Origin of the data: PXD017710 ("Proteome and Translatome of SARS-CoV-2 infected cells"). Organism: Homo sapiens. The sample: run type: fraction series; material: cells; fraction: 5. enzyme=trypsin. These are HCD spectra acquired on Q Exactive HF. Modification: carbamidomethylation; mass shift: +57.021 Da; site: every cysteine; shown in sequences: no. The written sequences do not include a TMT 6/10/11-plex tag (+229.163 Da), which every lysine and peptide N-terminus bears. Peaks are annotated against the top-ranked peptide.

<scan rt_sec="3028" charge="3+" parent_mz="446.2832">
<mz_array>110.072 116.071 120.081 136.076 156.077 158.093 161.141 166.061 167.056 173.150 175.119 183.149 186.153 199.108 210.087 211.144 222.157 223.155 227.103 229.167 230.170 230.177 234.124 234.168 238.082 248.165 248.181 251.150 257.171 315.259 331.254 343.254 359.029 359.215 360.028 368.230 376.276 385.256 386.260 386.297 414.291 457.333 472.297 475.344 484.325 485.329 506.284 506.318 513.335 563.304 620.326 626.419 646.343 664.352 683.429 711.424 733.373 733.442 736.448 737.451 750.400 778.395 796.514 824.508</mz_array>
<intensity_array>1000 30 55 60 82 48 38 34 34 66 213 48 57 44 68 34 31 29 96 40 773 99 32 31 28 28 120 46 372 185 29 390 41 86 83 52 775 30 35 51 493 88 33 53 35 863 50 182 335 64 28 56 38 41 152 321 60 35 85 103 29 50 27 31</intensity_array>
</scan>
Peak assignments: y1 +K 376.276; y2 +H 513.335; y2²⁺ 257.171; y3 +L 626.419; b1 +I 343.254; b2 +A 414.291; b3 +A 485.329; b5 +PE 711.424; b6 +L 824.508; y4-H2O 737.451; a1 315.259; a2 386.297; a3 457.333; a5 683.429; a6 796.514; int(PE-CO) 199.108; int(LH-CO) 223.155; int(PE) 227.103; int(LH) 251.150; H immonium 110.072; cleaved tag 230.170
Peptide: IAAPELHK
Estimated confidence: 99%
Precursor error: -0.2 ppm
Intensity explained: 72%
Bond coverage: 6 of 7
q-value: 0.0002
Protein's organism: Homo sapiens
Precursor neutral mass: 1335.828 Da